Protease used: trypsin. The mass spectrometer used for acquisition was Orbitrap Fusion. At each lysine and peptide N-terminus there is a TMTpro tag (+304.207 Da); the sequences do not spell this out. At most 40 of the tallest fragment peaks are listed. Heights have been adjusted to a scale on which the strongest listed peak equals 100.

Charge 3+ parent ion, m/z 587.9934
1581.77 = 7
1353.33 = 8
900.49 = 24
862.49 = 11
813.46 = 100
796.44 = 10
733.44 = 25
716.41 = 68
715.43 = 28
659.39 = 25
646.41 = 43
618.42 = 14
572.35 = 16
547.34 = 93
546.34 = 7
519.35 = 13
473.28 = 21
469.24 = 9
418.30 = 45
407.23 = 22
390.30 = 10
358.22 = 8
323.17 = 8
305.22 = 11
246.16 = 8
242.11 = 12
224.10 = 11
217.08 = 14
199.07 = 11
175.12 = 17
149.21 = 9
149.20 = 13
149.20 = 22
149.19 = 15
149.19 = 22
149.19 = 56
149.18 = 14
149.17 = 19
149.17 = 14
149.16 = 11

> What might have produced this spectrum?
1. LEVSESPGSVQVAR, 99%

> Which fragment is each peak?
y1 (175.12), internal-SE-18 (199.07), internal-SE (217.08), internal-SPG-18 (224.10), internal-SPG (242.11), y2 (246.16), tag ion (305.22), a1 (390.30), y8(2+) (407.23), b1 (418.30), internal-PGSVQ (469.24), y4 (473.28), a2 (519.35), b2 (547.34), y5 (572.35), a3 (618.42), b3 (646.41), y6 (659.39), b4-18 (715.43), y7 (716.41), b4 (733.44), y8-17 (796.44), y8 (813.46), b5 (862.49), y9 (900.49)